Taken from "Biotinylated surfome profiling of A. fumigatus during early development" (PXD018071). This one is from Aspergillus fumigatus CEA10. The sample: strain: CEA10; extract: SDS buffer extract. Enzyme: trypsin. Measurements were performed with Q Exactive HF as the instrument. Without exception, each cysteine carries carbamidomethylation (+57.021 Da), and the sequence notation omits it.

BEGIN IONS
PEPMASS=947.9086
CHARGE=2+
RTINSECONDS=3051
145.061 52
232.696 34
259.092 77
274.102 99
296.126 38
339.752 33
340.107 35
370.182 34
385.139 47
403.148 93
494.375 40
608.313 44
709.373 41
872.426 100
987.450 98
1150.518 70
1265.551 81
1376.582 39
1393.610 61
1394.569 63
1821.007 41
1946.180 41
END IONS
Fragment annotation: 608.313 is y5, 709.373 is y6 +T, 872.426 is y7 +Y, 987.450 is y8 +D, 1150.518 is y9 +Y, 1265.551 is y10 +D, 1393.610 is y11 +Q, 145.061 is b2 +SG, 274.102 is b3 +E, 403.148 is b4 +E, 1376.582 is y11-NH3, 385.139 is b4-H2O, 259.092 is int. EE
Peptide call: SGEEVQDYDYTFTNAR
Match confidence: 99%
Alternatives: n/a
Mods: none | Molecular formula: C81H115N21O32 | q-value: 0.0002 | Species: Aspergillus fumigatus | Neutral mass: 1893.803 Da